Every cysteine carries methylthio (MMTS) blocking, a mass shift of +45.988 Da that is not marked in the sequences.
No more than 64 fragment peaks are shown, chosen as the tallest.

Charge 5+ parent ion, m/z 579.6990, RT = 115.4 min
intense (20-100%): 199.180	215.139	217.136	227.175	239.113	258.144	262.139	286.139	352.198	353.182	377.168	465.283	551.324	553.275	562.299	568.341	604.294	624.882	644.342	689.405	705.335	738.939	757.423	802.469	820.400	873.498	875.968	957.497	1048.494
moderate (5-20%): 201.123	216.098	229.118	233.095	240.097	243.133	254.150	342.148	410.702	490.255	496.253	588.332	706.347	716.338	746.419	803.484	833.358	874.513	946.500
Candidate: KNFKPQGSIEHLQSGVYYLTNIDDK (90%)
Molecular formula: C130H200N34O41
Monoisotopic mass: 2893.4610 Da
Mass error: -0.8 ppm
Intensity explained: 16%
Protein match: Hydroxymethylglutaryl-CoA synthase (ERG13, P54839)
Taxon: Saccharomyces cerevisiae
Ions assigned: 262.139 y2, 377.168 y3, 490.255 y4, 604.294 y5, 705.335 y6, 875.968 b16^2, 957.497 b17^2

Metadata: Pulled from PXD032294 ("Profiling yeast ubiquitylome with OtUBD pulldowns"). The sample material stems from Saccharomyces cerevisiae. Sample details: material: whole cell lysate, affinity pulldown eluate; medium: YPD; time: mid-exponential phase. Proteins were proteolysed with trypsin. Acquired on Q Exactive.